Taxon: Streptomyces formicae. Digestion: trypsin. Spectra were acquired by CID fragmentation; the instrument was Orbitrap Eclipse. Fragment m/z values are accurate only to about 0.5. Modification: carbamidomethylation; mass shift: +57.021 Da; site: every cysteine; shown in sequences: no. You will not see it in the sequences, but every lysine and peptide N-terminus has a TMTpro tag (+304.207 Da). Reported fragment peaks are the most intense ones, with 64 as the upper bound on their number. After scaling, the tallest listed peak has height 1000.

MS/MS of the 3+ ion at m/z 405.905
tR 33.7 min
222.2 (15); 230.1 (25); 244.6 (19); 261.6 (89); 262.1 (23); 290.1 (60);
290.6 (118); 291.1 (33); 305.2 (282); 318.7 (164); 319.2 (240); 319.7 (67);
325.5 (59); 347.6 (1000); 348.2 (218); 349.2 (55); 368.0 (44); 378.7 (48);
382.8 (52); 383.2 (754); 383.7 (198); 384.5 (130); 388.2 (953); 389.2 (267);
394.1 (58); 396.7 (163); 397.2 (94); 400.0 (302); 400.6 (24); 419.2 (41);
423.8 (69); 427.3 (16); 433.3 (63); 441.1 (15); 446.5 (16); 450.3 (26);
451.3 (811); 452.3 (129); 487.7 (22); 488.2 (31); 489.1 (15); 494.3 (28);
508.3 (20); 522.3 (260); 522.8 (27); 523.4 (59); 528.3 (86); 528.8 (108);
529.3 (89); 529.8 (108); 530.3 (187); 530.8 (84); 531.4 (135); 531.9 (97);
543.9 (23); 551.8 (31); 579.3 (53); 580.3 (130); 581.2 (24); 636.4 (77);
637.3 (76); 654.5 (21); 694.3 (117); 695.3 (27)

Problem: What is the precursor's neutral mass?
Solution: 1214.693 Da, obtained as 3 × (m/z − 1.00728).

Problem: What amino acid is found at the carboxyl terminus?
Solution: Lysine, written K.

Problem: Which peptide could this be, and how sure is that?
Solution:
#1 GAM(ox)GGAK - secure, 99%

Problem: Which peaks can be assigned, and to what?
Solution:
451.3  y1
522.3  y2
579.3  y3
636.4  y4
318.7  y4²⁺
580.3  b3
694.3  b5
347.6  b5²⁺
383.2  b6²⁺
400.0  p-H2O³⁺
452.3  y1 13C
581.2  b3 13C
695.3  b5 13C

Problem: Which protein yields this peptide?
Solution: CsbD-like domain-containing protein (KY5_3369, A0A291QA62), residues 20 to 26.